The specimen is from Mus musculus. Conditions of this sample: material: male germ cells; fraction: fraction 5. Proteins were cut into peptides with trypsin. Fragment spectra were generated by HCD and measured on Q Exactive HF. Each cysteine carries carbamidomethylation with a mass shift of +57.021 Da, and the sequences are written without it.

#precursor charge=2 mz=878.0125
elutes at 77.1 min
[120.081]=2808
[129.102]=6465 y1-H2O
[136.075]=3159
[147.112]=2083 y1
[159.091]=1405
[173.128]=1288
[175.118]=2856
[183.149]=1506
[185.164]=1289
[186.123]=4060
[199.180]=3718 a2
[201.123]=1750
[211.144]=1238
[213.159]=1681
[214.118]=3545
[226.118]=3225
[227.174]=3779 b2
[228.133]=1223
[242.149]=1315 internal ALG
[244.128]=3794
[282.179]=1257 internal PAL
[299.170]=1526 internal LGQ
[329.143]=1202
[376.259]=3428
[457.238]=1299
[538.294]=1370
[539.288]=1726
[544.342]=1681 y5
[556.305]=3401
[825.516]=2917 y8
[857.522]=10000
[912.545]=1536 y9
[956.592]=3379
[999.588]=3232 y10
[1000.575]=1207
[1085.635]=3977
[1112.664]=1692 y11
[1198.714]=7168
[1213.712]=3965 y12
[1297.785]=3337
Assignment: LLESVTLSSPALGQLVK, probability 0.99
Modifications: none
Molecular formula: C79H139N19O25
Calculated monoisotopic mass: 1754.0190 Da
Precursor error: -4.8 ppm
Matched intensity: 32%
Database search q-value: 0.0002
Organism: Mus musculus
Looks chimeric with: NVDKVLEVPPIVYLR [z=2] - y1 175.118, b2 214.118, b3 329.143, b4 457.238, b5 556.305, y7 857.522, y8 956.592, y9 1085.635, y10 1198.714, y11 1297.785